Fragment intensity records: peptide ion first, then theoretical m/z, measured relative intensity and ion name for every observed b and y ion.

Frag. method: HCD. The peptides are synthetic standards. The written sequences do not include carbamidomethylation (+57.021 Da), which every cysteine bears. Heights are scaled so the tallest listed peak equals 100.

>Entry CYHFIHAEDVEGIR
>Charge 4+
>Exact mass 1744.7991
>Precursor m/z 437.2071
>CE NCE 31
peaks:
173.116 [1] [y_3²⁺]
175.119 [29] [y_1]
288.203 [8] [y_2]
324.101 [2] [b_2]
345.224 [70] [y_3]
353.489 [1] [b_8³⁺]
380.200 [1] [y_10³⁺]
391.831 [4] [b_9³⁺]
429.689 [20] [b_6²⁺]
461.160 [8] [b_3]
465.208 [14] [b_7²⁺]
474.267 [29] [y_4]
529.729 [14] [b_8²⁺]
587.243 [100] [b_9²⁺]
608.229 [4] [b_4]
636.777 [4] [b_10²⁺]
721.313 [8] [b_5]
858.372 [2] [b_6]
1173.478 [2] [b_9]

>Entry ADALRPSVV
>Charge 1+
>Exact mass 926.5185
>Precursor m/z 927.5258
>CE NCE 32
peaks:
187.071 [1] [b_2]
217.155 [2] [y_2]
258.108 [16] [b_3]
304.187 [1] [y_3]
371.193 [6] [b_4]
401.239 [18] [y_4]
527.294 [33] [b_5]
557.341 [2] [y_5]
670.425 [2] [y_6]
711.378 [2] [b_7]
741.462 [100] [y_7]
810.447 [7] [b_8]

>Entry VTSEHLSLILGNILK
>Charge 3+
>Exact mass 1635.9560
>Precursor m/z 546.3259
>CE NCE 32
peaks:
147.113 [56] [y_1]
201.123 [25] [b_2]
260.197 [34] [y_2]
329.218 [6] [y_6²⁺]
434.232 [45] [b_8²⁺]
544.345 [80] [y_5]
554.257 [20] [b_5]
610.890 [23] [y_11²⁺]
657.429 [100] [y_6]
667.341 [24] [b_6]
675.411 [6] [y_12²⁺]
718.927 [22] [y_13²⁺]
754.373 [27] [b_7]
769.451 [64] [y_14²⁺]
770.513 [30] [y_7]
867.457 [46] [b_8]
883.598 [17] [y_8]
970.630 [47] [y_9]
980.541 [10] [b_9]
1083.714 [10] [y_10]

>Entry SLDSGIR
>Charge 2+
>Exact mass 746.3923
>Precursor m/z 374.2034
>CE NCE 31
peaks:
175.119 [19] [y_1]
201.123 [14] [b_2]
316.150 [2] [b_3]
345.224 [6] [y_3]
432.257 [41] [y_4]
547.283 [100] [y_5]
660.367 [3] [y_6]

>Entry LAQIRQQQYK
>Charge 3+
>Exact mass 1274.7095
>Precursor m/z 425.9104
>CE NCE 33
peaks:
147.113 [41] [y_1]
185.128 [16] [b_2]
310.176 [39] [y_2]
313.187 [5] [b_3]
425.730 [7] [y_6²⁺]
438.235 [5] [y_3]
482.272 [17] [y_7²⁺]
546.301 [41] [y_8²⁺]
566.293 [3] [y_4]
581.820 [100] [y_9²⁺]
694.352 [3] [y_5]
850.453 [8] [y_6]
963.537 [10] [y_7]

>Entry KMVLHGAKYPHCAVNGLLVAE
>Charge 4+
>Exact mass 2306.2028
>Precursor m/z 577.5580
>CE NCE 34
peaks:
148.060 [98] [y_1]
219.098 [90] [y_2]
260.143 [1] [b_2]
318.166 [5] [y_3]
359.211 [4] [b_3]
472.295 [9] [b_4]
474.909 [2] [b_12³⁺]
498.588 [8] [b_13³⁺]
514.789 [1] [b_9²⁺]
531.611 [7] [b_14³⁺]
569.625 [12] [b_15³⁺]
588.633 [62] [b_16³⁺]
609.354 [14] [b_5]
626.327 [11] [b_17³⁺]
631.845 [3] [b_11²⁺]
711.860 [4] [b_12²⁺]
737.413 [5] [b_7]
747.379 [9] [b_13²⁺]
796.913 [11] [b_14²⁺]
853.935 [8] [b_15²⁺]
865.508 [2] [b_8]
882.445 [100] [b_16²⁺]
938.987 [81] [b_17²⁺]
995.529 [25] [b_18²⁺]
1028.571 [3] [b_9]

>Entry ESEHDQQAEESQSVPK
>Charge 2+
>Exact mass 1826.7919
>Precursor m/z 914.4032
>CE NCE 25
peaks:
244.166 [100] [y_2]
741.845 [33] [y_13²⁺]
974.479 [11] [y_9]
1345.623 [11] [y_12]
1584.641 [33] [b_14]

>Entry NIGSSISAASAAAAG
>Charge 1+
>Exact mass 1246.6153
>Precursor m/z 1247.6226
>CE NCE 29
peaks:
228.134 [25] [b_2]
372.188 [58] [b_4]
459.220 [52] [b_5]
518.257 [26] [y_7]
572.304 [46] [b_6]
659.336 [44] [b_7]
730.373 [41] [b_8]
801.410 [100] [b_9]
888.442 [33] [b_10]
959.479 [46] [b_11]
1030.516 [93] [b_12]
1101.553 [64] [b_13]
1172.591 [27] [b_14]

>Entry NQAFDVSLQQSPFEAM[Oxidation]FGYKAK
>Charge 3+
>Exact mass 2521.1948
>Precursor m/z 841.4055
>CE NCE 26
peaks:
147.113 [8] [y_1]
218.150 [4] [y_2]
243.109 [96] [b_2]
314.146 [46] [b_3]
346.245 [4] [y_3]
461.214 [8] [b_4]
566.330 [4] [y_5]
576.241 [8] [b_5]
652.821 [17] [y_11²⁺]
675.310 [8] [b_6]
696.337 [12] [y_12²⁺]
713.398 [4] [y_6]
760.366 [8] [y_13²⁺]
824.395 [25] [y_14²⁺]
860.433 [4] [y_7]
880.937 [17] [y_15²⁺]
924.453 [67] [y_16²⁺]
931.471 [8] [y_8]
973.988 [21] [y_17²⁺]
1031.501 [50] [y_18²⁺]
1060.513 [8] [y_9]
1105.035 [92] [y_19²⁺]
1131.543 [8] [b_10]
1140.554 [100] [y_20²⁺]
1304.634 [29] [y_11]
1391.666 [12] [y_12]
1519.725 [8] [y_13]

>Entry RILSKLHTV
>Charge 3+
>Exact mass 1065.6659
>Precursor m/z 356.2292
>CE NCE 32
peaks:
110.071 [71] [H immonium]
118.086 [19] [y_1]
219.134 [23] [y_2]
270.192 [100] [b_2]
356.193 [19] [y_3]
383.277 [44] [b_3]
424.777 [63] [b_7²⁺]
469.277 [6] [y_4]
470.309 [24] [b_4]
475.301 [4] [b_8²⁺]
597.372 [5] [y_5]
598.404 [23] [b_5]
684.404 [4] [y_6]
711.488 [9] [b_6]

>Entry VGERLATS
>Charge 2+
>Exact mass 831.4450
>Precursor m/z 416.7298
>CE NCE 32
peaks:
106.050 [19] [y_1]
157.097 [6] [b_2]
207.098 [13] [y_2]
442.241 [12] [b_4]
547.320 [6] [y_5]
555.325 [10] [b_5]
626.362 [38] [b_6]
676.362 [16] [y_6]
727.410 [9] [b_7]
733.384 [100] [y_7]

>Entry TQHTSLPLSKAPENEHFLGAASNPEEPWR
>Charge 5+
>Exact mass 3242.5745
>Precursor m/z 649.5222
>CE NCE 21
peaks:
175.119 [2] [y_1]
229.629 [5] [y_3²⁺]
230.114 [4] [b_2]
361.198 [1] [y_2]
367.172 [3] [b_3]
407.198 [100] [y_6²⁺]
458.251 [32] [y_3]
464.220 [5] [y_7²⁺]
468.220 [1] [b_4]
547.304 [1] [b_10²⁺]
582.822 [7] [b_11²⁺]
587.294 [39] [y_4]
590.964 [2] [b_16³⁺]
639.987 [2] [b_17³⁺]
668.336 [5] [b_6]
677.681 [3] [b_18³⁺]
696.688 [8] [b_19³⁺]
716.336 [12] [y_5]
720.367 [32] [b_20³⁺]
744.047 [35] [b_21³⁺]
773.057 [25] [b_22³⁺]
811.072 [57] [b_23³⁺]
813.389 [39] [y_6]
886.437 [3] [b_25³⁺]
929.451 [1] [b_26³⁺]
959.476 [1] [b_17²⁺]
965.505 [1] [b_9]
1016.018 [1] [b_18²⁺]
1115.566 [1] [b_21²⁺]
1159.082 [2] [b_22²⁺]